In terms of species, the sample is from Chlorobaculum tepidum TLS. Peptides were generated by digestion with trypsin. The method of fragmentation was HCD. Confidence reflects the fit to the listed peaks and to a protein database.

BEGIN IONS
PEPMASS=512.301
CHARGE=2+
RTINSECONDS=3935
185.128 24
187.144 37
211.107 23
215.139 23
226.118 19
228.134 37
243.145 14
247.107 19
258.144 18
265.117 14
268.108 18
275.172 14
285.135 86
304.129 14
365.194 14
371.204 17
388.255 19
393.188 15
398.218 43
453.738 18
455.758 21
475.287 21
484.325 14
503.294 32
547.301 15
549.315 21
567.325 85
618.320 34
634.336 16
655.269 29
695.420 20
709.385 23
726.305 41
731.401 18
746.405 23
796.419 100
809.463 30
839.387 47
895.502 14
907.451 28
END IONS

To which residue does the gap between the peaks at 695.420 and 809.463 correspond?
For a gap of 114.043, the match is asparagine (N), with residue mass 114.043.

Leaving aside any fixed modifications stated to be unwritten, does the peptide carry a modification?
Modifications to report: none.

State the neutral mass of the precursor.
The expression (m/z − 1.00728) × 2 evaluates to 1022.587 Da.

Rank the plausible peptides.
1. LTNKPVSHK (confidence 99%)

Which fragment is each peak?
a2 = 187.144 | b2 = 215.139 | y3 = 371.204 | y8^2 = 455.758 | precursor-H2O^2 = 503.294 | y5-H2O = 549.315 | y5 = 567.325 | y6 = 695.420 | y7 = 809.463

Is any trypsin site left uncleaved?
No, none.